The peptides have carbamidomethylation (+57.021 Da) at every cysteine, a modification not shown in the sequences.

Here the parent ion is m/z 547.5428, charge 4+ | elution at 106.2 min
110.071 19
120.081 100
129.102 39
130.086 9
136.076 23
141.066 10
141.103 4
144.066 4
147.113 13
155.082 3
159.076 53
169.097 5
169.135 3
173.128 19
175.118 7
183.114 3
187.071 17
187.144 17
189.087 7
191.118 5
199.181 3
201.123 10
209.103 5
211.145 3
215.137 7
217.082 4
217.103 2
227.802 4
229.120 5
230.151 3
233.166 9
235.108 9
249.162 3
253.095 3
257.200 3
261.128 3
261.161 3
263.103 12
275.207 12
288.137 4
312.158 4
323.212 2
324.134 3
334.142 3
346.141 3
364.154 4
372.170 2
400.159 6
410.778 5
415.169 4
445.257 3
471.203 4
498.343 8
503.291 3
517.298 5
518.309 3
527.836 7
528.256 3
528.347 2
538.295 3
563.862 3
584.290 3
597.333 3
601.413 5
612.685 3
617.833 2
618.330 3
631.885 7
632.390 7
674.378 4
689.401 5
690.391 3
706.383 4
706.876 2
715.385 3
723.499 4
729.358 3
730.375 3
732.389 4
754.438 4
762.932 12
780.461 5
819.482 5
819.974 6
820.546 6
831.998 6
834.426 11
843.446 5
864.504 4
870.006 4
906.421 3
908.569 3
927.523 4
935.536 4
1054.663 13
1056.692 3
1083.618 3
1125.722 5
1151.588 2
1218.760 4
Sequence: DAFDTLFDHAPDKLNLVKK
Chance of being right: 99%
Formula: C100H155N25O30 | Theoretical neutral mass: 2186.1372 Da | Matched intensity: 48% | Bonds covered: 11 of 18 | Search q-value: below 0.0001 | From protein: Beta-parvin (Parvb, Q9ES46) | Location: 241-259 | Organism: Mus musculus | Residues the ladder does not order: D1-A2, H9-A10, P11-L14, N15-V17
Peak annotations: 110.071 imm H, 120.081 imm F, 129.102 y1-H2O, 130.086 y1-NH3, 147.113 y1, 159.076 a2, 187.071 b2, 257.200 y2-H2O, 275.207 y2, 324.134 int. DHA, 334.142 b3, 346.141 int. FDT-H2O, 364.154 int. FDT, 471.203 int. FDHA, 527.836 y9++, 601.413 y5, 631.885 y11++, 632.390 y11++ 13C, 689.401 y12++, 762.932 y13++, 819.482 y14++, 870.006 y15++, 927.523 y16++, 1054.663 y9

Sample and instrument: The sample was sourced from Mus musculus. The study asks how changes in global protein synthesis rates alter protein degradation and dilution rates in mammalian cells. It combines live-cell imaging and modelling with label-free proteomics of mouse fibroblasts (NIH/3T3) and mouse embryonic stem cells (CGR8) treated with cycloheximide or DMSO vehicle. Protease used: trypsin. Peptides were fragmented with HCD and the spectra were recorded on Orbitrap Exploris 480.